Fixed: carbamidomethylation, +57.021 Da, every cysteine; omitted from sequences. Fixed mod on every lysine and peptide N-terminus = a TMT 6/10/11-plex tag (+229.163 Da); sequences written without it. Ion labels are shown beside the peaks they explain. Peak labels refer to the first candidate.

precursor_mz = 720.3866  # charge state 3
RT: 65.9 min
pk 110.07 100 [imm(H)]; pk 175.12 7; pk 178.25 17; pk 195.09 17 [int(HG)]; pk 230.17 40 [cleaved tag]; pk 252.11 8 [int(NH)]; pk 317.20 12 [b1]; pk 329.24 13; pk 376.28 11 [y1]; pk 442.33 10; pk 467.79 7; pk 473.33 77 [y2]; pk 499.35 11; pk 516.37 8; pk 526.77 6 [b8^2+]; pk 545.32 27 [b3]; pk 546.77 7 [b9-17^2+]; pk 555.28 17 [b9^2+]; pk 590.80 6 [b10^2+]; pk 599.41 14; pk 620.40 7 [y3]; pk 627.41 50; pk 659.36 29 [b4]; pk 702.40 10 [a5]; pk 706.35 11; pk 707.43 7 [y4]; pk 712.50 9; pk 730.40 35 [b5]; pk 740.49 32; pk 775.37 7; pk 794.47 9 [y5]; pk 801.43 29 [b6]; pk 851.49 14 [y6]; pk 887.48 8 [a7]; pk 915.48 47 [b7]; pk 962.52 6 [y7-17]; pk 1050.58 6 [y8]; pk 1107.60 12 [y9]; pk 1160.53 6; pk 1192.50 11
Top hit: SIDNAANHGAQGSSFPK
Conf.: 99%
Modified residues: only the fixed ones | Error: +9.6 ppm | Intensity explained: 72% | Backbone bonds with an ion: 15 of 16 | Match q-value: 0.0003 | Protein match: PAS modulated sigma54 specific transcriptional regulator, Fis family (Dhaf_1727, B8FPV9) | Protein's organism: Desulfitobacterium hafniense | Precursor neutral mass: 2158.138 Da | Cleavage: one end was not made by the enzyme

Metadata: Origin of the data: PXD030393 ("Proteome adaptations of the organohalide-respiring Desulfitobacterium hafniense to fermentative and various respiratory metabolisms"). organism=Desulfitobacterium hafniense DCB-2. Conditions of this sample: strain: DCB-2; material: cells; extract: OFF-Gel peptide fraction; fraction: 09. The digestion used trypsin. Instrument = Orbitrap Fusion Lumos; fragmentation = HCD.